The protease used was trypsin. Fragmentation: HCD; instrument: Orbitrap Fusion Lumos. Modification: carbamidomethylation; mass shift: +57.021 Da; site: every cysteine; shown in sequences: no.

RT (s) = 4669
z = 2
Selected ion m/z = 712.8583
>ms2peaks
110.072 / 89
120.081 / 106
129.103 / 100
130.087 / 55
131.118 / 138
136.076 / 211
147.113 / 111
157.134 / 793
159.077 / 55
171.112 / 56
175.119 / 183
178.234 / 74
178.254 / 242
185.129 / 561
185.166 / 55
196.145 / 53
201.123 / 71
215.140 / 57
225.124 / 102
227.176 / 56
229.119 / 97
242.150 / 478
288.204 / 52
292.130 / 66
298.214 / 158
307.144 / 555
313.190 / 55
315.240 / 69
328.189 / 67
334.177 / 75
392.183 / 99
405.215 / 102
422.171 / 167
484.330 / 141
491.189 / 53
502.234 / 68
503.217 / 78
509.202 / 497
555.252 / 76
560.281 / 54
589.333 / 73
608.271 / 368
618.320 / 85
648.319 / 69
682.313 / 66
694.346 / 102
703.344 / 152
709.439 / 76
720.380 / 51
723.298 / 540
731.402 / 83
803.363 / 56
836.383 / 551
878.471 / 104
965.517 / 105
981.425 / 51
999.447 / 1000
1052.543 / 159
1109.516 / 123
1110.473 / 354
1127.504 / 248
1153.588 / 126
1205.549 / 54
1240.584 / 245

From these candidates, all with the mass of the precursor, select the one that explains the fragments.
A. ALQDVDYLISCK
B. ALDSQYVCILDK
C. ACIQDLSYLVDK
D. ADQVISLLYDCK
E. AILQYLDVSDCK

E: AILQYLDVSDCK.

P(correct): 99%
Interpreted peaks: y1 at 147.11, y2 at 307.14, y3 at 422.17, y4 at 509.20, y5 at 608.27, y6 at 723.30, y7 at 836.38, y8 at 999.45, y9 at 1127.50, y10 at 1240.58, b2 at 185.13, b3 at 298.21, b5 at 589.33, y1-H2O at 129.10, y1-NH3 at 130.09, y4-H2O at 491.19, y9-NH3 at 1110.47, y9-H2O^2+ at 555.25, a2 at 157.13, internal LD-CO at 201.12, internal IL at 227.18, internal LD at 229.12, internal LQ at 242.15, internal QY at 292.13, internal LDV at 328.19, internal YLD at 392.18, internal LQY at 405.22, imm. Y at 136.08